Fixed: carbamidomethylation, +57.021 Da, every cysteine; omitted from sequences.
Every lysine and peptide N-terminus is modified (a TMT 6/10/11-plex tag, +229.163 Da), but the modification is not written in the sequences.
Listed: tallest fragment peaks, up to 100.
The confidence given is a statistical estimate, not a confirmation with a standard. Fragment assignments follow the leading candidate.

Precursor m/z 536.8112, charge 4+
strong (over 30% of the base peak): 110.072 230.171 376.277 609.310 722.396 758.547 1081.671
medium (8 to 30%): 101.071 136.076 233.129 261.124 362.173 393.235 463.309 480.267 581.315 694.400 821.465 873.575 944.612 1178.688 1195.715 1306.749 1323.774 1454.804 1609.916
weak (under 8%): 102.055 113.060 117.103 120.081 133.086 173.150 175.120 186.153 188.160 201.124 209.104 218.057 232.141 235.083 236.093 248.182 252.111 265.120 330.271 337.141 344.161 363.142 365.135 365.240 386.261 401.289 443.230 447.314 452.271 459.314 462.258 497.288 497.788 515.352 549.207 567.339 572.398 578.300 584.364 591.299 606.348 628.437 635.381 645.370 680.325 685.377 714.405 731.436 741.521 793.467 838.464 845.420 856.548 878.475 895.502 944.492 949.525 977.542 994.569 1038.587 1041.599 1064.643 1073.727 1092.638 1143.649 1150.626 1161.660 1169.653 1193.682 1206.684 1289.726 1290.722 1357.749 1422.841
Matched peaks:
y1+ 376.277
y4+ 758.547
y5+ 873.575
y6+ 944.612
y7+ 1081.671
y8+ 1195.715
y9+ 1323.774
y10+ 1422.841
b1+ 393.235
b2+ 480.267
b3+ 609.310
b4+ 722.396
b5+ 821.465
b6+ 949.525
y2-NH3+ 515.352
y3-NH3+ 628.437
y4-NH3+ 741.521
y5-NH3+ 856.548
y7-NH3+ 1064.643
y8-NH3+ 1178.688
y9-NH3+ 1306.749
b2-H2O+ 462.258
b3-H2O+ 591.299
a1+ 365.240
a2+ 452.271
a3+ 581.315
a4+ 694.400
a5+ 793.467
internal HA 209.104
internal NH 252.111
Q immonium 101.071
E immonium 102.055
H immonium 110.072
Y immonium 136.076
whole tag 230.171
Best candidate: YSELVQNHADLLRK - 99%
Theoretical neutral mass: 2143.2155 Da; Matched intensity: 70%; Bond coverage: 11 of 13; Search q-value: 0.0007; Source protein: Huntingtin-interacting protein 1 (HIP1, O00291); Protein positions: 475-488; Observed mass: 2143.216 Da

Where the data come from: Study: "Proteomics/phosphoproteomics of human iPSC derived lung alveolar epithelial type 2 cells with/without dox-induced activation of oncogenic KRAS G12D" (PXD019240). This one is from Homo sapiens. Sample conditions: strain: iPSC line with NKX2-1 GFP and SFTPC tdTomato reporters; material: iPSC-derived alveolar epithelial type 2 cells; genotype: doxycycline-inducible KRAS G12D in AAVS1; extract: whole proteome; tmt mix: doxycycline vs vehicle. The digesting enzyme was trypsin. The instrument used was Q Exactive HF-X. Where isotope peaks gave a fragment's charge, it was converted to its singly charged m/z.